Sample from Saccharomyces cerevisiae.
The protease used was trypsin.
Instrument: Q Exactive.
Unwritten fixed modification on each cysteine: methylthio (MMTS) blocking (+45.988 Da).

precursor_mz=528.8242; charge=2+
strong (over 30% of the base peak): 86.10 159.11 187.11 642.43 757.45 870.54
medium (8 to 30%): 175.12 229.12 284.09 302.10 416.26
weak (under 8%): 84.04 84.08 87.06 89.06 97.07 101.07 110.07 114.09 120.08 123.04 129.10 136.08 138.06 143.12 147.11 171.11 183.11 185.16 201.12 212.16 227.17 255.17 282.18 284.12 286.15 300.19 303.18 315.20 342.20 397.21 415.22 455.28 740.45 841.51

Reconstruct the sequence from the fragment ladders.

The precursor at m/z 528.8242, charge 2+, has a neutral mass of 1055.634 Da.

y ladder from the C-terminus, baseline water + proton = 19.018:
y1 175.12: +156.10 = R
y2 303.18: +128.06 = Q
y3 416.26: +113.08 = L/I
y5 642.43: +226.17 = maybe L/I + L/I
y6 757.45: +115.02 = D
y7 870.54: +113.09 = L/I
Last y ion to whole peptide (MH+): 186.10 = a gap (could be S + V, in either order)

b series from the N-terminal end, starting value H+ (1.007):
b2 187.11: +186.10 = a gap (could be S + V, in either order)
b3 300.19: +113.08 = L/I
b4 415.22: +115.03 = D

Putting the steps together: (186.10 Da)LD(226.17 Da)LQR. This is not a full sequence. Any L could be I.

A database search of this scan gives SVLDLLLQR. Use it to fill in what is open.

Gap 186.10 -> SV (186.100)
Gap 226.17 -> LL (226.168)
Calculated mass 1055.634 Da; observed 1055.634 Da.

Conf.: firm
Fragment matches:
175.12	y1
303.18	y2
416.26	y3
642.43	y5
757.45	y6
870.54	y7
187.11	b2
300.19	b3
415.22	b4
286.15	y2-NH3
282.18	b3-H2O
397.21	b4-H2O
159.11	a2
201.12	internal LD-CO
227.17	internal LL
229.12	internal LD
342.20	internal LDL
455.28	internal LDLL
84.04	Q-NH3 immonium
86.10	L/I immonium
101.07	Q immonium